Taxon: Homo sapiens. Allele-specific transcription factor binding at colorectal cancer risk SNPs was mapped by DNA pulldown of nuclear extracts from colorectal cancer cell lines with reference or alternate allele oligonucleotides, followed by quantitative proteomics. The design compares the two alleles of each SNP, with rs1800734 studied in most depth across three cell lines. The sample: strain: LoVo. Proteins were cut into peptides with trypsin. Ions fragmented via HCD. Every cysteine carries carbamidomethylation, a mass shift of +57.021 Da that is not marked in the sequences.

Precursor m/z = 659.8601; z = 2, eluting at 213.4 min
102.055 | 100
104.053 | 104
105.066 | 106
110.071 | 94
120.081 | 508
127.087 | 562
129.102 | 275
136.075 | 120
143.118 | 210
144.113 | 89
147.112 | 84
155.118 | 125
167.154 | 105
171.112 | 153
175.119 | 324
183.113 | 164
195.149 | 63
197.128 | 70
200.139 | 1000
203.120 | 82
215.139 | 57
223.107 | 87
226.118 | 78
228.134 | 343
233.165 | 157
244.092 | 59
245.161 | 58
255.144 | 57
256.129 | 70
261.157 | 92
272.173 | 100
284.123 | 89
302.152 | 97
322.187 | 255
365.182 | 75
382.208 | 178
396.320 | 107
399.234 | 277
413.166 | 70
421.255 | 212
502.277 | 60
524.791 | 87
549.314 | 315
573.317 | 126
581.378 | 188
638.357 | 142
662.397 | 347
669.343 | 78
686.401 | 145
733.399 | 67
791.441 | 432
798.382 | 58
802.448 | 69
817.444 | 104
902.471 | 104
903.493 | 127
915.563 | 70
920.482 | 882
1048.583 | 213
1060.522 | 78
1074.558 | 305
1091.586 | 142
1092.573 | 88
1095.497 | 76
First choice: [Carbamyl]-NLKEELQVFR
Estimated probability: 98%
Other possibilities: n/a
Mods: carbamylation on the N-terminus
Molecular formula: C58H95N17O18
Calculated monoisotopic mass: 1317.7041 Da
Error: +1.2 ppm
Intensity explained: 38%
Bond coverage: 8 of 9
Protein match: pre-mRNA 3' end processing protein WDR33 (WDR33, Q9C0J8)
Protein's organism: Homo sapiens
Precursor neutral mass: 1317.706 Da
Order not fixed by the main ion series: N1-L2
Marked peaks: y(1) = 175.119; y(2) = 322.187; y(3) = 421.255; y(4) = 549.314; y(5) = 662.397; y(6) = 791.441; y(7) = 920.482; y(8) = 1048.583; y(8)(2+) = 524.791; b(3) = 399.234; y(7)-H2O = 902.471; b(3)-NH3 = 382.208; Imm-E = 102.055; Imm-F = 120.081
Probably co-isolated: FLNEMIAPVMR (2+, m/z 660.84): b(2) = 261.157; y(4) = 502.277; y(5) = 573.317; y(6) = 686.401; y(7) = 817.444; y(9) = 1060.522